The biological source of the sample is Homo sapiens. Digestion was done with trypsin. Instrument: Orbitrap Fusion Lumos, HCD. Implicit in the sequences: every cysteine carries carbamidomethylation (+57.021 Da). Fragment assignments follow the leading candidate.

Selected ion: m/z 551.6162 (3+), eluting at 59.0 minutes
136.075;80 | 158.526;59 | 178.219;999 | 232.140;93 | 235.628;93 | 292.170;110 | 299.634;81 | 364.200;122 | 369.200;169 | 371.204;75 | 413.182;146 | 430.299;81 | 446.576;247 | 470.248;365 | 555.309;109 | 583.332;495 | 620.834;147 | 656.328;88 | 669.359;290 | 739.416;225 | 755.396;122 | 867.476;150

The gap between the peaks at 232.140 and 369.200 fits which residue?
The difference is 137.060, which corresponds to histidine (H), residue mass 137.059.

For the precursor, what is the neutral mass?
Take the m/z, subtract 1.00728, multiply what remains by 3, and you get 1651.827 Da.

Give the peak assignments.
232.140 -> y2 | 235.628 -> y4^2+ | 292.170 -> y5^2+ | 369.200 -> y3 | 371.204 -> internal-K[+114.0429]Q | 413.182 -> b4 | 446.576 -> y11^3+ | 470.248 -> y4 | 555.309 -> y9^2+ | 583.332 -> y5 | 620.834 -> y10^2+ | 669.359 -> y11^2+ | 739.416 -> y7 | 867.476 -> y8

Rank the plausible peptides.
{"[-17.0265]-QGFPMK[+114.0429]QGVLTHGR": "very high, 99%"}